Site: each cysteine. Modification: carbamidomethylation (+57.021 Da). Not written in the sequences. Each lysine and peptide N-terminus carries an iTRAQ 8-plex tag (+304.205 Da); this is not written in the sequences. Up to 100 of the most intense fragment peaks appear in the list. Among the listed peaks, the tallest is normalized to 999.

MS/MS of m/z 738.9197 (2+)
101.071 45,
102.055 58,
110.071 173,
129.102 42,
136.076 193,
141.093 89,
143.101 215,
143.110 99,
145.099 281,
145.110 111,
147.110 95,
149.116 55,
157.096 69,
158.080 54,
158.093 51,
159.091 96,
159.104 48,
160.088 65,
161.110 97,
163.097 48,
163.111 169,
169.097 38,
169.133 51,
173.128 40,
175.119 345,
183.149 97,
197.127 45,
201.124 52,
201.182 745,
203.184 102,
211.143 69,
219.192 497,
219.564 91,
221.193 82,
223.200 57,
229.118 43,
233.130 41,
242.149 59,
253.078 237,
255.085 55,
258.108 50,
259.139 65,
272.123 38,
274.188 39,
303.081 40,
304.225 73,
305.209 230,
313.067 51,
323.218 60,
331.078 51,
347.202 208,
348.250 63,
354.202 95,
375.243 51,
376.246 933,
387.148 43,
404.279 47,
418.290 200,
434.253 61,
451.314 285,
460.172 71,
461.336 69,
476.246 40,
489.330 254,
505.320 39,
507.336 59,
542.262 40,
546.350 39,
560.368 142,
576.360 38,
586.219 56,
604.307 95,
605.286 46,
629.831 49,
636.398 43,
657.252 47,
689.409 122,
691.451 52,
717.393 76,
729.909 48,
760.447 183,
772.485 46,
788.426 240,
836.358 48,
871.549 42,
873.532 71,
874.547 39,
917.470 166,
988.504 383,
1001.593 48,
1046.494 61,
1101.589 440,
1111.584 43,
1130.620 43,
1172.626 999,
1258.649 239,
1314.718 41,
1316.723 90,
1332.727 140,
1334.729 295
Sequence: ALAEAIQEATR 99%
Mods: only the fixed ones | Error: -0.1 ppm | Cleavages seen: 9 of 10 | From protein: Putative 4.1 G protein (C7M84_020621, A0A3R7QAA8) | Order taken from the database: A9-T10
Matched peaks: {"175.12": "y1", "347.20": "y3", "476.25": "y4", "604.31": "y5", "717.39": "y6", "788.43": "y7", "917.47": "y8", "988.50": "y9", "1101.59": "y10", "376.25": "b1", "489.33": "b2", "560.37": "b3", "689.41": "b4", "760.45": "b5", "873.53": "b6", "1001.59": "b7", "1130.62": "b8", "158.09": "y1-NH3", "259.14": "y2-NH3", "348.25": "a1", "461.34": "a2", "729.91": "parent-H2O 2+", "272.12": "internal AEA", "101.07": "immonium Q", "102.06": "immonium E"}

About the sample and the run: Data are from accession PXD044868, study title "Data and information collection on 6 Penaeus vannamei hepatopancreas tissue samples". Species of origin: Penaeus vannamei. The digesting enzyme was trypsin. Instrument of acquisition: Q Exactive HF.